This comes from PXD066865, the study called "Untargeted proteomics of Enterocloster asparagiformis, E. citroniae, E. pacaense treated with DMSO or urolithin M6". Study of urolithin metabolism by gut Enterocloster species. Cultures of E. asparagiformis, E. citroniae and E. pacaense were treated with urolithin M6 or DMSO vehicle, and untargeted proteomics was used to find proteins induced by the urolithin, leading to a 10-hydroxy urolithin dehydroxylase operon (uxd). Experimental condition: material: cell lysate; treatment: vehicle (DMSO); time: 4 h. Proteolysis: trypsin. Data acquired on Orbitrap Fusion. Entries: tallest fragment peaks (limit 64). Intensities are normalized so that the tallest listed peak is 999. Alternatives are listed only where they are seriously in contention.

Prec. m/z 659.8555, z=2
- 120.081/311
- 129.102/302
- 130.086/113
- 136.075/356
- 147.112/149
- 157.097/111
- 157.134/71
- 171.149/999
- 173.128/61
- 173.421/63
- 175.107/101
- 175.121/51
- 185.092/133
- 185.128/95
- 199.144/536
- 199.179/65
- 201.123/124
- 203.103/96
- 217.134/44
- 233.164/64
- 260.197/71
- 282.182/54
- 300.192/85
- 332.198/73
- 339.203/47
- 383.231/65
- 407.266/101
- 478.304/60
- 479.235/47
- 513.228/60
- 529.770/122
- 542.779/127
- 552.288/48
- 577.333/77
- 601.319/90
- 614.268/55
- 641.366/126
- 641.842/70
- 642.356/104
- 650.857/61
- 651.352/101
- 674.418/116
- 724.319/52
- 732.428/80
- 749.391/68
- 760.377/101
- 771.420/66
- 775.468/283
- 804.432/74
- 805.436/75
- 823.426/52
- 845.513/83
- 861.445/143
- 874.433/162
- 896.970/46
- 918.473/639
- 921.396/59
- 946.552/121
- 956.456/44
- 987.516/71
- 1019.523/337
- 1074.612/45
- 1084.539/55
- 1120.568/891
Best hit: VVTTGGYYAFLK [99%]
Chemical formula: C64H95N13O17 | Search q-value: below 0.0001
Peak identities: immonium F at 120.081 | y1-H2O at 129.102 | y1-NH3 at 130.086 | immonium Y at 136.075 | y1 at 147.112 | a2 at 171.149 | internal VT-CO at 173.128 | internal TT-CO at 175.107 | internal TT-H2O at 185.092 | b2 at 199.144 | internal VT at 201.123 | internal TT at 203.103 | y2 at 260.197 | b3-H2O at 282.182 | b3 at 300.192 | internal AFL at 332.198 | b4-H2O at 383.231 | y3 at 407.266 | y4 at 478.304 | y11-H2O^2 at 601.319 | y5 at 641.366 | p-H2O^2 at 650.857 | y6 at 804.432 | y6 13C at 805.436 | y7 at 861.445 | y8 at 918.473 | y9 at 1019.523 | y10 at 1120.568